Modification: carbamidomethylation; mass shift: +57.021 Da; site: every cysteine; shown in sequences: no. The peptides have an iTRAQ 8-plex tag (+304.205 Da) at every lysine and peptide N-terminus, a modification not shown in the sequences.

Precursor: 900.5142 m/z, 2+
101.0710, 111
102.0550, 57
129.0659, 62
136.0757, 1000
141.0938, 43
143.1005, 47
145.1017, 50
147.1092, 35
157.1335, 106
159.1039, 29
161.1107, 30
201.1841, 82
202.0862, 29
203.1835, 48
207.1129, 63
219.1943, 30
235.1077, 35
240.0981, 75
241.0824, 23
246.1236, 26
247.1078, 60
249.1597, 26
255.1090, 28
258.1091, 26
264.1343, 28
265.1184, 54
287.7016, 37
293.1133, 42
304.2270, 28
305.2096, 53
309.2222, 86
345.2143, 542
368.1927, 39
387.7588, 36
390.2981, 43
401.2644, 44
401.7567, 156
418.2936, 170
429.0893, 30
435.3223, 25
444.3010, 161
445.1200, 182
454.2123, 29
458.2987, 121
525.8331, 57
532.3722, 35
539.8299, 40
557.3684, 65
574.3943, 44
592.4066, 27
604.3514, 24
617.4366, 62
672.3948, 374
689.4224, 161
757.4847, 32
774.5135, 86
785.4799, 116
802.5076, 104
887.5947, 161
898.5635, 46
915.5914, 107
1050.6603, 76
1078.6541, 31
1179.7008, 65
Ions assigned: b1 +I 418.2936 | b2 +R 574.3943 | b3 +D 689.4224 | b4 +L 802.5076 | b5 +L 915.5914 | b6 +Y 1078.6541 | b6(2+) 539.8299 | b7(2+) +E 604.3514 | b2-NH3 557.3684 | b3-NH3 672.3948 | b4-NH3 785.4799 | b5-NH3 898.5635 | a1 390.2981 | a4 774.5135 | a5 887.5947 | a6 1050.6603 | internal YA-CO 207.1129 | internal YA 235.1077 | internal EQ-H2O 240.0981 | internal EQ 258.1091 | internal YE-CO 265.1184 | internal YE 293.1133 | imm. Q 101.0710 | imm. E 102.0550 | imm. Y 136.0757 | tag ion 305.2096
Putative peptide: IRDLLYEQYAIV - high
Precursor mass error: +0.1 ppm | Intensity explained: 55% | Cleavages seen: 7 of 11 | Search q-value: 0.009 | Protein: Cleavage and polyadenylation specificity factor subunit 2 (Cpsf2, A0A0G2KA08) | Measured neutral mass: 1799.014 Da | Residues the ladder does not order: Q8-V12

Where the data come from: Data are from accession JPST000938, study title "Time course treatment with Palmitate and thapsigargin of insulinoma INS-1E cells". The sample was prepared from Rattus rattus. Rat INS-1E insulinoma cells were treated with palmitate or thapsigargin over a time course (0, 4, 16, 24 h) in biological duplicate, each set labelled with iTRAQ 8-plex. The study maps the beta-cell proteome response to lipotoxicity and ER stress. Sample conditions: material: INS-1E insulinoma cells; strain: INS-1E. enzyme=trypsin. Data were collected with HCD fragmentation on LTQ Orbitrap Velos.